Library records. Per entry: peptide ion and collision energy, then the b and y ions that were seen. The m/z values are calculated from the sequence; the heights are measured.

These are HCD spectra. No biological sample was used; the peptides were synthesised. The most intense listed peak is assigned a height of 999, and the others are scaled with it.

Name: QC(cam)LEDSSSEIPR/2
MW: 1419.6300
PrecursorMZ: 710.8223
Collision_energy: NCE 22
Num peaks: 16
175.119 48 y1
272.172 999 y2
289.096 273 b2
385.256 212 y3
402.181 145 b3
514.298 76 y4
531.223 56 b4
566.778 68 y10^2
601.330 170 y5
646.250 59 b5
646.793 28 y11^2
775.394 380 y7
890.421 543 y8
1019.464 442 y9
1132.548 314 y10
1149.473 79 b10

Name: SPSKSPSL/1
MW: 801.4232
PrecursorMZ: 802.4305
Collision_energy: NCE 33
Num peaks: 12
185.092 270 b2
219.134 33 y2
272.124 135 b3
316.187 169 y3
400.219 517 b4
403.219 126 y4
487.251 999 b5
531.314 113 y5
584.304 39 b6
618.346 50 y6
671.336 32 b7
715.398 48 y7

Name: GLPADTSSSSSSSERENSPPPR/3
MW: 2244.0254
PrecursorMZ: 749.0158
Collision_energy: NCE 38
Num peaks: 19
171.113 33 b2
175.119 77 y1
268.166 34 b3
369.224 46 y3
466.277 271 y4
476.752 151 y8^2
553.309 50 y5
584.789 36 y10^2
667.352 60 y6
671.821 79 y12^2
715.337 163 y13^2
758.853 315 y14^2
802.369 460 y15^2
845.885 581 y16^2
896.409 875 y17^2
953.922 875 y18^2
989.441 999 y19^2
990.437 200 b11
1037.967 311 y20^2

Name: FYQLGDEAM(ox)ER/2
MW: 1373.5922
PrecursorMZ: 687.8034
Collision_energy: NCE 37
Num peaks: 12
175.119 481 y1
304.162 202 y2
311.139 646 b2
439.198 401 b3
451.197 134 y3
468.708 22 y8^2
522.234 356 y4
651.277 488 y5
766.304 146 y6
823.325 999 y7
936.409 673 y8
1064.468 159 y9

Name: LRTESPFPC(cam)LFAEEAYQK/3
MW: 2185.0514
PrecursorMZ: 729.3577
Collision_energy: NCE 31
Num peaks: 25
147.113 99 y1
275.171 72 y2
342.687 135 b6^2
416.222 52 b7^2
438.235 136 y3
464.748 61 b8^2
500.283 61 b4
509.272 120 y4
544.763 46 b9^2
587.315 296 b5
601.305 50 b10^2
638.314 99 y5
674.840 16 b11^2
678.319 283 y11^2
684.367 17 b6
767.357 223 y6
831.436 999 b7
838.394 324 y7
839.401 161 b14^2
985.463 390 y8
1088.519 105 b9
1098.547 144 y9
1201.603 58 b10
1258.577 60 y10
1355.630 96 y11

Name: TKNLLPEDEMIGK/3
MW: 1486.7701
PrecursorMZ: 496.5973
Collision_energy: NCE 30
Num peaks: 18
147.113 101 y1
159.113 116 y3^2
204.134 201 y2
229.142 18 b4^2
230.150 98 b2
285.684 35 b5^2
317.218 118 y3
344.193 72 b3
448.259 114 y4
457.277 604 b4
459.715 999 y8^2
516.258 22 y9^2
570.361 257 b5
577.301 116 y5
671.340 13 b12^2
692.328 309 y6
821.371 247 y7
918.424 780 y8

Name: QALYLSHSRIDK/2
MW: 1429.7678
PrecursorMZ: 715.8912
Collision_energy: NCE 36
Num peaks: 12
147.113 212 y1
200.103 596 b2
313.187 590 b3
531.325 93 y4
559.801 83 y9^2
618.357 331 y5
642.838 57 b11^2
755.416 422 y6
842.448 999 y7
955.532 710 y8
1118.595 713 y9
1231.679 403 y10

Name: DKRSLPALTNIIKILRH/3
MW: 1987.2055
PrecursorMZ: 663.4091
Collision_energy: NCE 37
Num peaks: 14
156.077 999 y1
333.724 42 y5^2
384.722 51 b7^2
425.262 49 y3
441.264 49 b8^2
491.788 47 b9^2
538.346 104 y4
548.809 50 b10^2
600.346 38 b5
605.351 43 b11^2
666.441 177 y5
768.436 67 b7
779.525 125 y6
881.520 48 b8

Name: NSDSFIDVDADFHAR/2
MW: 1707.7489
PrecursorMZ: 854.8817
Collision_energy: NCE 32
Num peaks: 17
175.119 182 y1
202.082 209 b2
246.156 94 y2
317.109 95 b3
383.215 59 y3
404.141 162 b4
530.283 324 y4
551.210 72 b5
645.310 92 y5
716.347 393 y6
831.374 467 y7
930.443 355 y8
1045.470 999 y9
1158.554 545 y10
1305.622 211 y11
1392.654 126 y12
1507.681 81 y13

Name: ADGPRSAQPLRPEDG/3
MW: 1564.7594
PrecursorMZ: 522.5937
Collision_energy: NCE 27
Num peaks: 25
187.071 147 b2
191.066 34 y2
244.093 25 b3
287.135 4 y5^2
292.643 5 b6^2
320.109 2 y3
328.162 60 b7^2
392.203 510 y7^2
417.162 36 y4
440.717 12 b9^2
456.233 3 y8^2
497.247 12 b5
573.263 73 y5
575.310 39 b11^2
584.279 17 b6
613.318 5 y11^2
655.316 184 b7
661.844 47 y12^2
686.347 75 y6
688.357 66 b13^2
690.355 305 y13^2
745.871 52 b14^2
747.868 104 y14^2
783.400 999 y7
911.458 9 y8

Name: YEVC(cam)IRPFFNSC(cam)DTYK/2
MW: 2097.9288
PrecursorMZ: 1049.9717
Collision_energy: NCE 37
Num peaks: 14
147.113 681 y1
293.113 999 b2
310.176 600 y2
392.182 286 b3
411.224 225 y3
526.251 106 y4
552.212 123 b4
686.281 189 y5
821.397 501 b6
1212.587 189 b9
1278.546 149 y10
1326.630 268 b10
1413.662 109 b11
1688.720 722 b13

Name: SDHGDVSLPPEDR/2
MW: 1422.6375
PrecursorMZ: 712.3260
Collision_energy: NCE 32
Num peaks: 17
175.119 304 y1
290.146 186 y2
340.125 258 b3
397.147 106 b4
512.174 304 b5
516.241 114 y4
611.297 373 y11^2
613.294 999 y5
698.274 130 b7
726.378 143 y6
811.358 131 b8
813.410 589 y7
908.411 22 b9
912.479 359 y8
1027.505 184 y9
1084.527 528 y10
1221.586 24 y11

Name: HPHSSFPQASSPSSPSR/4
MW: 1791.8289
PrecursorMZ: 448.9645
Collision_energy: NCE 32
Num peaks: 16
175.119 283 y1
180.106 196 y3^2
235.119 446 b2
273.625 120 b5^2
315.664 494 y6^2
347.159 492 b6^2
359.204 614 y3
395.685 191 b7^2
446.236 650 y4
459.210 287 b4
459.714 708 b8^2
495.233 162 b9^2
533.268 816 y5
630.321 999 y6
693.310 819 b6
717.353 210 y7

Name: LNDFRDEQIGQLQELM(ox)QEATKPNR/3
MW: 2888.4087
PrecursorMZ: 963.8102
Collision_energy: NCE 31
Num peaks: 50
175.119 108 y1
228.134 55 b2
289.162 27 y2
343.161 47 b3
343.701 19 y6^2
386.215 999 y3
408.222 18 y7^2
445.704 6 b7^2
472.251 41 y8^2
490.230 10 b4
509.733 109 b8^2
514.310 207 y4
545.769 78 y9^2
566.275 58 b9^2
594.786 50 b10^2
602.311 78 y10^2
615.357 210 y5
646.331 42 b5
658.815 167 b11^2
666.832 39 y11^2
686.394 287 y6
715.357 98 b12^2
730.862 48 y12^2
761.358 65 b6
779.386 52 b13^2
787.404 56 y13^2
815.437 217 y7
843.908 98 b14^2
851.433 18 y14^2
879.944 61 y15^2
890.400 110 b7
900.450 19 b15^2
936.486 32 y16^2
943.496 601 y8
1000.515 14 y17^2
1018.459 248 b8
1090.531 145 y9
1131.543 241 b9
1188.560 133 b20^2
1188.564 133 b10
1203.615 103 y10
1316.623 186 b11
1332.658 89 y11
1429.707 112 b12
1460.716 54 y12
1557.766 54 b13
1573.800 23 y13
1686.808 48 b14
1758.880 9 y15
1799.892 24 b15